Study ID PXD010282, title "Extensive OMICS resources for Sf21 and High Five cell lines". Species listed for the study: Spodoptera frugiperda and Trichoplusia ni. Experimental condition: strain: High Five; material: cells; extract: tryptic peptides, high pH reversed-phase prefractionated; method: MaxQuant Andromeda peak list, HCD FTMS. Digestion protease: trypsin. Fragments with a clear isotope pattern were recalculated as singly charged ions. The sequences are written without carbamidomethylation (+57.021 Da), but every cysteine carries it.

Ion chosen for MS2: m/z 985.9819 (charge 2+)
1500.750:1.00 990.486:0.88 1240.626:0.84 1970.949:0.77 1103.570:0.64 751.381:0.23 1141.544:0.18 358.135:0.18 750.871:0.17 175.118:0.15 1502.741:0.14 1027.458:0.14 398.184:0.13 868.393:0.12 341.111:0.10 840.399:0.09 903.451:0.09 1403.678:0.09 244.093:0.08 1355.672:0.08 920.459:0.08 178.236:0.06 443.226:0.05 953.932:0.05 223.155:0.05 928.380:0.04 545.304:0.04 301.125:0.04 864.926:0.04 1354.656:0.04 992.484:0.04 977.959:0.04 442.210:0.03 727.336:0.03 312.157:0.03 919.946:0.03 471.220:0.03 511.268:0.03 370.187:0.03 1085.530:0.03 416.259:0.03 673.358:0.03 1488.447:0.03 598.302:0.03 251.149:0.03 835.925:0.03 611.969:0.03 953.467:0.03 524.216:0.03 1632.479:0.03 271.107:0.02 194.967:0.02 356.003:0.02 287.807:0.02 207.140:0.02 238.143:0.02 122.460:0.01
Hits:
#1 DQGGLPYHISTEQEIQR: almost certain
Modified residues: none; Error: -0.1 ppm; Taxon: Trichoplusia ni; Stretches of unproven order: D1-Q2, T11-E12, I15-Q16
Fragment ions: {"1500.750": "y12", "990.486": "y8", "1240.626": "y10", "1970.949": "p", "1103.570": "y9", "358.135": "b4", "750.871": "y12++", "175.118": "y1", "398.184": "int(PYH)", "868.393": "b8", "341.111": "b4-NH3", "840.399": "a8", "903.451": "y7", "1403.678": "y11", "244.093": "b2", "443.226": "a5", "223.155": "int(HI-CO)", "545.304": "y4", "919.946": "y16-NH3++", "471.220": "b5", "511.268": "int(LPYH)", "416.259": "y3", "673.358": "y5", "251.149": "int(HI)", "835.925": "y14++"}